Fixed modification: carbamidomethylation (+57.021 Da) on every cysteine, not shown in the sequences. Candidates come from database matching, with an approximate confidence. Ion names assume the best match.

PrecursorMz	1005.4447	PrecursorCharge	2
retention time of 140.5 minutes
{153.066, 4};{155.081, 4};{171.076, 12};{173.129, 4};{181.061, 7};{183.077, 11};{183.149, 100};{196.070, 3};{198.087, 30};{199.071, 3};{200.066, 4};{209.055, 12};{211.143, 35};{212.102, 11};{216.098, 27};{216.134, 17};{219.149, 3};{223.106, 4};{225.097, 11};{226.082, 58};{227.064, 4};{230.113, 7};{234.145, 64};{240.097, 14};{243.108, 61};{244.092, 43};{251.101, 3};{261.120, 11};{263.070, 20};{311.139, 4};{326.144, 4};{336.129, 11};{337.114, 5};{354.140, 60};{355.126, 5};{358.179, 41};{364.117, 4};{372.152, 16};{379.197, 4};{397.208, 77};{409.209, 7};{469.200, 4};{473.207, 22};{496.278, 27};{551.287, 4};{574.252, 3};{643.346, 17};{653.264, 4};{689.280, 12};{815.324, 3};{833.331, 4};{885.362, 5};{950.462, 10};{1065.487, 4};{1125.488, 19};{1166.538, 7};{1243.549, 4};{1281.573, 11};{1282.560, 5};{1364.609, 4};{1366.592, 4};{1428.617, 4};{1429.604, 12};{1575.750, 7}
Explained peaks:
234.145 y2 +SK
397.208 y3 +Y
496.278 y4 +V
643.346 y5 +F
950.462 y8 +GSY
1065.487 y9 +D
1166.538 y10 +T
1281.573 y11 +D
1428.617 y12 +M[+15.9949]
244.092 b2 +[+27.9949]-NT
372.152 b3 +Q
469.200 b4 +P
216.134 y2-H2O
379.197 y3-H2O
1364.609 y12-CH4SO
226.082 b2-H2O
227.064 b2-NH3
354.140 b3-H2O
355.126 b3-NH3
216.098 a2
183.149 PI-CO internal
211.143 PI internal
212.102 TQ-H2O internal
223.106 SY-CO internal
230.113 TQ internal
251.101 SY internal
263.070 M[+15.9949]D internal
311.139 YF internal
358.179 PIM[+15.9949] internal
364.117 M[+15.9949]DT internal
473.207 PIM[+15.9949]D internal
574.252 PIM[+15.9949]DT internal
689.280 PIM[+15.9949]DTD internal
Peptide call: [+27.9949]-NTQPIM[+15.9949]DTDGSYFVYSK
How sure: 90%
Close rivals: -
Molecular formula: C88H128N20O32S
Calculated monoisotopic mass: 2008.8724 Da
Precursor mass error: +1.2 ppm
Intensity explained: 72%
Observed mass: 2008.875 Da
Order not shown by the fragments: N1-T2, G10-Y12, S16-K17

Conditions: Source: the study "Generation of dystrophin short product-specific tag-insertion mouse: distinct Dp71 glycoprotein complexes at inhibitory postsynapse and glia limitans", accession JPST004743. Sample: Mus musculus. The study built a mouse with a hemagglutinin (HA) tag inserted specifically into the short dystrophin product Dp71, to follow native Dp71 expression in the brain. Anti-HA pull-downs were used to find Dp71 binding partners in synaptic and glial complexes. The one run deposited comes from the tag-insertion (transgenic) mouse. The proteins had been digested by trypsin. Acquired on Q Exactive with HCD.